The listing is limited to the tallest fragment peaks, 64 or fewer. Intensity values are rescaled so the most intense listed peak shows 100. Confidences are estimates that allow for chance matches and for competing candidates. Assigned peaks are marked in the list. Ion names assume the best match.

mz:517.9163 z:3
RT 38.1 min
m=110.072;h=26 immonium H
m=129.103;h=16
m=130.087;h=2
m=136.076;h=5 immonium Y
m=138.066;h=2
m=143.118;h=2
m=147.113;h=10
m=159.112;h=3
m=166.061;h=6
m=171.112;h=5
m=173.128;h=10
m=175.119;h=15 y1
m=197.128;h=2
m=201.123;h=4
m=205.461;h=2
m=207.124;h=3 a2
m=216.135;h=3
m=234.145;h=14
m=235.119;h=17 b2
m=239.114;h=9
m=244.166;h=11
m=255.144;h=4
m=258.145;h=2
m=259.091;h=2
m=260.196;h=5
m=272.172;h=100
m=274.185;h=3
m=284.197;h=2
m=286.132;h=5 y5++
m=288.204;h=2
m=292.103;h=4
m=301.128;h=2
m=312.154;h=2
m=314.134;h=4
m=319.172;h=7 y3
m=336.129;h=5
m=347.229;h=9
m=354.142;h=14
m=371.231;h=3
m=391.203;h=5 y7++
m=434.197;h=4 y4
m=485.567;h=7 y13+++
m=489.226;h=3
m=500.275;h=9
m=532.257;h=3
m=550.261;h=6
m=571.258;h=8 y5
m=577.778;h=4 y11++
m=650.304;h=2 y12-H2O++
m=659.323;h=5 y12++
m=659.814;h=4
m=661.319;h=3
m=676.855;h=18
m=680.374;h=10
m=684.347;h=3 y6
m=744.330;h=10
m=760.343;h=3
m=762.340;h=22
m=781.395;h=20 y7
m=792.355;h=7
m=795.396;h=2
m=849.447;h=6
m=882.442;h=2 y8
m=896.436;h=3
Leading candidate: PHYGSQTPLHDGSR
Match probability: 0.99
Could also be: none
Chemical formula: C66H98N22O22; Calculated mass: 1550.7226 Da; Precursor mass error: +2.9 ppm; Explained intensity: 27%; Cleavages seen: 10 of 13; Source protein: Transcription elongation factor SPT5 (SUPT5H, O00267); Protein positions: 800-813; Cleavage: one end was not made by the enzyme

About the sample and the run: Sample origin: Homo sapiens. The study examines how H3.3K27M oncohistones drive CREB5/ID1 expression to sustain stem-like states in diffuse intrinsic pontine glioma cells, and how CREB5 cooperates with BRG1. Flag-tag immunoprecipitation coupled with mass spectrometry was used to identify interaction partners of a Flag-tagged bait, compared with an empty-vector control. The protease used was trypsin. Acquisition: HCD on Q Exactive HF.